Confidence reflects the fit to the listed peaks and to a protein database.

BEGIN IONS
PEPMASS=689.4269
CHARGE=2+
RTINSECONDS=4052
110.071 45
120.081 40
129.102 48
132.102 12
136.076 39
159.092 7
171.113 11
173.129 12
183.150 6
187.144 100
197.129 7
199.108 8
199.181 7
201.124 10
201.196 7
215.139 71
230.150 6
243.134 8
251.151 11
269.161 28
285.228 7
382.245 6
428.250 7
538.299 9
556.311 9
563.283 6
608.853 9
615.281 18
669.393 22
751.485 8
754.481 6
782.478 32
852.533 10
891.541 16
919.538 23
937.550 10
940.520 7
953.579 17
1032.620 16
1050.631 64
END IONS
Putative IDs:
- TLLPTTKQLLHL - very high, 99%
Modifications: none | Calculated monoisotopic mass: 1376.8391 Da | Share of listed intensity explained: 58% | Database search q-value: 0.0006 | Organism: Homo sapiens | Stretches of unproven order: T1-L2, K7-L9
Peaks accounted for:
mz,ion
110.071,imm(H)
132.102,y1
171.113,internal-PT-CO
187.144,a2
197.129,b2-H2O
199.108,internal-PT
215.139,b2
230.150,internal-TK
251.151,y2-H2O
269.161,y2
382.245,y3
428.250,internal-PTTK
556.311,internal-PTTKQ
669.393,internal-PTTKQL
751.485,y6
852.533,y7
953.579,y8
1032.620,y9-H2O
1050.631,y9

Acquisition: The origin of the sample is Homo sapiens. Conditions of this sample: material: lung tumor tissue; clinical group: non-small cell lung carcinoma; extract: MHC class I immunoprecipitation (W6/32), eluted peptides. No protease step here; the peptides were measured undigested. Acquired on orbitrap.